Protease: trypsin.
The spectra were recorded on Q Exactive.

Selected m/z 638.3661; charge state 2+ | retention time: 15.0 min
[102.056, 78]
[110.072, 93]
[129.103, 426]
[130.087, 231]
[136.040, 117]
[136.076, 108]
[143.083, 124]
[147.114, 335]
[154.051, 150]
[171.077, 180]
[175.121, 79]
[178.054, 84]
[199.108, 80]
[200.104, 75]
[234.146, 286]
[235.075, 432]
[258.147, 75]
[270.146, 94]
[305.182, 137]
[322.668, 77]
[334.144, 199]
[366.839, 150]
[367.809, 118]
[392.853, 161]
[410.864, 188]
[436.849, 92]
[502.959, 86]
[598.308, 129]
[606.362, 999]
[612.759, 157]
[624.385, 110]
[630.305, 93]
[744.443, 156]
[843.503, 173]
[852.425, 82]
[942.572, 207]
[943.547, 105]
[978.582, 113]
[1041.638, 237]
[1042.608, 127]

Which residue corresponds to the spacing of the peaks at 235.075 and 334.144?
Here the gap is 99.069, a match for valine (V) with its residue mass of 99.068.

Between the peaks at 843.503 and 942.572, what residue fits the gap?
Here the gap is 99.069, a match for valine (V) with its residue mass of 99.068.

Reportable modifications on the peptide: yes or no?
Yes, this peptide carries oxidation on M2.

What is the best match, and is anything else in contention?
SM[Oxidation]VVVRPSVASK - 99%

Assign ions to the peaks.
129.10 is y1-18; 130.09 is y1-17; 147.11 is y1; 171.08 is b2-64; 234.15 is y2; 235.08 is b2; 258.15 is internal SVA; 270.15 is b3-64; 305.18 is y3; 334.14 is b3; 606.36 is precursor-64^2; 624.39 is b6-64; 744.44 is y7; 843.50 is y8; 942.57 is y9; 1041.64 is y10